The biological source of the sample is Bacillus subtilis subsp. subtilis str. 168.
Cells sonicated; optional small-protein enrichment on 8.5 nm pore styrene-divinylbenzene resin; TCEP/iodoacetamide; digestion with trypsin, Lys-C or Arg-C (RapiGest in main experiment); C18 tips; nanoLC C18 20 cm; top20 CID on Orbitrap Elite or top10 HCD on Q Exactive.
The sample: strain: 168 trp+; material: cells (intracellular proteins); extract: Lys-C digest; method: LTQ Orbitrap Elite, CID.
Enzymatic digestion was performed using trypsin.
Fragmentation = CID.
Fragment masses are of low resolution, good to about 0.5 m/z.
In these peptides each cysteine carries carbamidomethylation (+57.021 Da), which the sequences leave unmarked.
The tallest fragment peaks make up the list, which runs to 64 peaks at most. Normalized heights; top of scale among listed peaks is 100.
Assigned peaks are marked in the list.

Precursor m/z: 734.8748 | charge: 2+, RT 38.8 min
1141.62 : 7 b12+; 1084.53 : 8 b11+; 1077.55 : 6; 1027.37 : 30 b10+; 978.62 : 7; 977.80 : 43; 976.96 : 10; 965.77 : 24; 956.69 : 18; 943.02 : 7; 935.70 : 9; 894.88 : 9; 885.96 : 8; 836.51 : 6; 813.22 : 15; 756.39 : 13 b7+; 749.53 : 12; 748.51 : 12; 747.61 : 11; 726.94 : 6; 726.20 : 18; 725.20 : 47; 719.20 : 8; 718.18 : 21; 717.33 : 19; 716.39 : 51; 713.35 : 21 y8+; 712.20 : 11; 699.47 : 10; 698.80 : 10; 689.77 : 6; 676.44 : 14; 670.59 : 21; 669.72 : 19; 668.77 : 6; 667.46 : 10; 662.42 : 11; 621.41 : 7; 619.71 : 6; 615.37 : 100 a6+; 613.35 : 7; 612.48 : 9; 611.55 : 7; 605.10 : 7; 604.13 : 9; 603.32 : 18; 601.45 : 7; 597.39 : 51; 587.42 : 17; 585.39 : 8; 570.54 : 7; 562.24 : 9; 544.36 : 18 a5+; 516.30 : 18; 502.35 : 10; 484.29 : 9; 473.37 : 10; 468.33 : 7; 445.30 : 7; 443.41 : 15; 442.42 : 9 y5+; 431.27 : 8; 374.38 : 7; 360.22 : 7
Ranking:
1. FAHTDAIAQ[Deamidated]AGGPLV (confidence 0.70)
Neutral mass: 1467.735 Da